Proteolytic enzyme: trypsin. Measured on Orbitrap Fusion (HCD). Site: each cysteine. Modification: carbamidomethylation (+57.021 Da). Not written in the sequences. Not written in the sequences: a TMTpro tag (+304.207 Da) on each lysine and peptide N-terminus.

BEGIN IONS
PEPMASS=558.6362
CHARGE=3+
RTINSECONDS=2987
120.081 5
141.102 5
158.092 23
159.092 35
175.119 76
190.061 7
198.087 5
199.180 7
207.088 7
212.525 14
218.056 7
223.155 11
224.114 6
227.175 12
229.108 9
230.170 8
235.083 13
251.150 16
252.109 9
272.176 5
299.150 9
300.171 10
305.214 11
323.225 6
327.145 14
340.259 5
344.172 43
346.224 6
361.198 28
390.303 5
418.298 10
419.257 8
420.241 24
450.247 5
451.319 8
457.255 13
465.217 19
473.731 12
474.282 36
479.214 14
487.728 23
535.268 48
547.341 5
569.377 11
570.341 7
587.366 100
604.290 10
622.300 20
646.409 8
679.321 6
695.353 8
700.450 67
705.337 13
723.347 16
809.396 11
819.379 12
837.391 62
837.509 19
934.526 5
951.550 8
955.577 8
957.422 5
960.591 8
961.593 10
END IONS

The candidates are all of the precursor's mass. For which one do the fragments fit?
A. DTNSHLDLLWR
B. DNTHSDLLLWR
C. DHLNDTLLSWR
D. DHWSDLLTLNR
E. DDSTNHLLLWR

Option E.

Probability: 99%
Annotated peaks: {"y1-NH3": 158.09, "Imm-W": 159.09, "y1": 175.12, "internal-LL-CO": 199.18, "internal-HL-CO": 223.16, "internal-NH-CO": 224.11, "internal-LL": 227.18, "internal-HL": 251.15, "internal-NH": 252.11, "internal-LW-CO": 272.18, "internal-LW": 300.17, "intact tag": 305.21, "internal-LLL": 340.26, "y2-NH3": 344.17, "y2": 361.20, "y6²⁺": 419.26, "b1": 420.24, "y3-NH3": 457.26, "y3": 474.28, "b6-NH3²⁺": 479.21, "b6²⁺": 487.73, "b2": 535.27, "y4-NH3": 570.34, "y4": 587.37, "b3-H2O": 604.29, "b3": 622.30, "a4": 695.35, "y5": 700.45, "b4-H2O": 705.34, "b4": 723.35, "a5": 809.40, "b5-H2O": 819.38, "b5": 837.39, "y6": 837.51, "y7-NH3": 934.53, "y7": 951.55, "b6-NH3": 957.42}